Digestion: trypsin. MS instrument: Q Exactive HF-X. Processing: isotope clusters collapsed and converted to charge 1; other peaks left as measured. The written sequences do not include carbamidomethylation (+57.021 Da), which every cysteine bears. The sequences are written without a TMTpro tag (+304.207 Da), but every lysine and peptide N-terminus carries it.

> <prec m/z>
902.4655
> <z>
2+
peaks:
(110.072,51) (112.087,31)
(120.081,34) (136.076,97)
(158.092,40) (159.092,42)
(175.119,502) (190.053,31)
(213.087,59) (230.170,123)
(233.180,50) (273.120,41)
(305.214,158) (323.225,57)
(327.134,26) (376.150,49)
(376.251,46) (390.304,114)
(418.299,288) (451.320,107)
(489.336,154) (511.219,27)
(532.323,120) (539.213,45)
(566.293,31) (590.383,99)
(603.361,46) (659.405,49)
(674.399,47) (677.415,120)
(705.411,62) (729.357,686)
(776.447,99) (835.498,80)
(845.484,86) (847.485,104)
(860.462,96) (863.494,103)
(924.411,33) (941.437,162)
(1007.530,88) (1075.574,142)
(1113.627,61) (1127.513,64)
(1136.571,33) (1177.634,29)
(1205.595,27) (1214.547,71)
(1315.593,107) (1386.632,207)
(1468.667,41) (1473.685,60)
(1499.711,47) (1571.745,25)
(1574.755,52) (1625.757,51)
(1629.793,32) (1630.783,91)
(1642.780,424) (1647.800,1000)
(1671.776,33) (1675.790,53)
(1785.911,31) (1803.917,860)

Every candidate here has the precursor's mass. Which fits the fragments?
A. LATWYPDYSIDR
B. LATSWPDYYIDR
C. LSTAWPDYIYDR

Answer: B

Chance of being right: 99%
Ions assigned: immonium R-NH3 = 112.087, immonium Y = 136.076, y1-NH3 = 158.092, immonium W = 159.092, y1 = 175.119, int. PD = 213.087, y2-NH3 = 273.120, whole tag = 305.214, int. YY = 327.134, int. PDY = 376.150, a1 = 390.304, b1 = 418.299, b2 = 489.336, int. PDYY = 539.213, y4 = 566.293, b3 = 590.383, b4-H2O = 659.405, b4 = 677.415, y5 = 729.357, a5 = 835.498, b5-H2O = 845.484, b5 = 863.494, y7-NH3 = 924.411, y7 = 941.437, b7 = 1075.574, y8 = 1127.513, y9 = 1214.547, y10 = 1315.593, y11 = 1386.632, parent = 1803.917